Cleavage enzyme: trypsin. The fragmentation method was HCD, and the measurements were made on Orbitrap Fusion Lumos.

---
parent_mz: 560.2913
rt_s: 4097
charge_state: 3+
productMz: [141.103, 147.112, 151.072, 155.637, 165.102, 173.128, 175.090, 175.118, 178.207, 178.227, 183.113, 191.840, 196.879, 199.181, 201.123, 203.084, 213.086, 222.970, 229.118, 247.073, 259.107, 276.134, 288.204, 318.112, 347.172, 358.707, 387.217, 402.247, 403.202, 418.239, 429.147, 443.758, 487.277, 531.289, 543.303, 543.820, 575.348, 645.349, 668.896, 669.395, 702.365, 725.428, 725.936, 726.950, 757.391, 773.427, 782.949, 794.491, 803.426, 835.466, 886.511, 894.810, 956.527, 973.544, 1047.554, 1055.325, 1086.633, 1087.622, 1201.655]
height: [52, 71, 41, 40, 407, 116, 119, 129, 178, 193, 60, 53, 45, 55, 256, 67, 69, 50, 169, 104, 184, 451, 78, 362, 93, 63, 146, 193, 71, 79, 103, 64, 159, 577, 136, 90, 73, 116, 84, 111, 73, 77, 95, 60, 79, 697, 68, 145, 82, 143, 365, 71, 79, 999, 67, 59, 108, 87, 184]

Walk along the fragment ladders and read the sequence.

The precursor at m/z 560.2913, charge 3+, has a neutral mass of 1677.852 Da.

y-ion ladder, read starting at the C-terminus, from H2O plus a proton (19.018):
y1 175.118: +156.100 = R
y2 288.204: +113.086 = L/I
y3 402.247: +114.043 = N
y4 531.289: +129.042 = E
y 773.427: +242.138 = a gap that could be E + L/I, or K + N
y 886.511: +113.084 = L/I
y 973.544: +87.033 = S
y 1086.633: +113.089 = L/I
y 1201.655: +115.022 = D
Step from the last y ion to MH+: 477.20 = unidentified residues

b series | from N-terminus | start H+ (1.007):
b2 276.134: +275.127 = a gap that could be F + Q, or K + M(+15.99)
b3 347.172: +71.038 = A

From b 347.172, y 1201.655 and the neutral mass: 131.04 = M

Result: [275.127 Da]AMDLSL[242.138 Da]ENLR, incomplete where a mass is shown. Leu and Ile weigh the same, so both are written L.

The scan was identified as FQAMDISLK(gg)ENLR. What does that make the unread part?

The gap of 275.127 is FQ, calculated 275.127.
The gap of 242.138 is K(gg), calculated 242.138.
Its calculated mass is 1677.851 Da, and the precursor gives 1677.852.

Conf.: 99%
Peak identities: {"int. IS-CO": 173.128, "int. AM-CO": 175.090, "y_1": 175.118, "int. IS-H2O": 183.113, "int. IS": 201.123, "int. AM": 203.084, "int. DI": 229.118, "int. MD": 247.073, "b_2-NH3": 259.107, "b_2": 276.134, "y_2": 288.204, "int. AMD": 318.112, "b_3": 347.172, "y_5++": 387.217, "y_3": 402.247, "y_6++": 443.758, "y_7++": 487.277, "y_4": 531.289, "y_8++": 543.820, "y_11++": 702.365, "y_12-H2O++": 757.391, "y_5": 773.427, "y_6": 886.511, "y_7-NH3": 956.527, "y_7": 973.544, "y_8": 1086.633, "y_9": 1201.655}